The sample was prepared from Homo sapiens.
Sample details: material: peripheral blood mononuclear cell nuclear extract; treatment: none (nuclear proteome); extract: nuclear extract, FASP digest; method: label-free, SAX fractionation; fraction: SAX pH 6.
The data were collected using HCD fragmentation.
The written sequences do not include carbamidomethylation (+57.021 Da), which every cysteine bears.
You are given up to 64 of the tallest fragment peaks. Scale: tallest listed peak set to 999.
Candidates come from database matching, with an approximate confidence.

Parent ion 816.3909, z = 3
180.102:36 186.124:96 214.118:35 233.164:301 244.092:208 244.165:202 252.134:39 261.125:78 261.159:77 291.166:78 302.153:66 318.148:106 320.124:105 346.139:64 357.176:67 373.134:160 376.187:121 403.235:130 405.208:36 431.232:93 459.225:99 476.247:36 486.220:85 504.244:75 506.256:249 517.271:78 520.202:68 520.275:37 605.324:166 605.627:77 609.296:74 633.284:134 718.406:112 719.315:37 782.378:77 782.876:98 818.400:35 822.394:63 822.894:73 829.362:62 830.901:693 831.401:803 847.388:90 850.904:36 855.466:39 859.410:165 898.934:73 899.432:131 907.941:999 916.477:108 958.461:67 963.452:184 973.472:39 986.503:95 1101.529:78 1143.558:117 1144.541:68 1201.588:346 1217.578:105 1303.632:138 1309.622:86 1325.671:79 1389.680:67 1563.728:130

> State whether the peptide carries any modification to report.
No, there is none to report.

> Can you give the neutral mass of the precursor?
2446.151 Da, from (m/z − 1.00728) × 3.

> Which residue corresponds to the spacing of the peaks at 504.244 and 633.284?
The separation is 129.040, consistent with glutamate (E) at residue mass 129.043.

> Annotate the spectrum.
291.166 y3 +SGK | 405.208 y4 +N | 506.256 y5 +T | 605.324 y6 +V | 718.406 y7 +L | 855.466 y8 +H | 986.503 y9 +M | 1101.529 y10 +D | 1303.632 y12 +TT | 1563.728 y14 +PY | 782.378 y14 2+ | 830.901 y15 2+ +P | 859.410 y16 2+ +G | 907.941 y17 2+ +P | 261.159 b2 +LF | 376.187 b3 +D | 504.244 b5 +GA | 633.284 b6 +E | 1144.541 b11 | 186.124 y2-H2O | 822.394 y15-NH3 2+ | 850.904 y16-NH3 2+ | 898.934 y17-H2O 2+ | 899.432 y17-NH3 2+ | 963.452 b10-H2O | 233.164 a2 | 476.247 a5 | 244.092 DGA internal | 252.134 PGP internal | 320.124 FDG internal | 373.134 DGAE internal | 459.225 PPYT internal | 782.876 y14 2+ isotope | 822.894 y15-NH3 2+ isotope | 831.401 y15 2+ isotope

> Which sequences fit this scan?
LFDGAEPGPPYTTDMHLVTNSGK, 0.99

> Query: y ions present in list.
y3, y4, y5, y6, y7, y8, y9, y10, y12, y14, y15, y16 and y17.

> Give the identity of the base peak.
The peak at m/z 907.941 comes from y17 2+, that is, the last 17 residues (PGPPYTTDMHLVTNSGK), charge 2+.

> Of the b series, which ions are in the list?
b2, b3, b5, b6 and b11.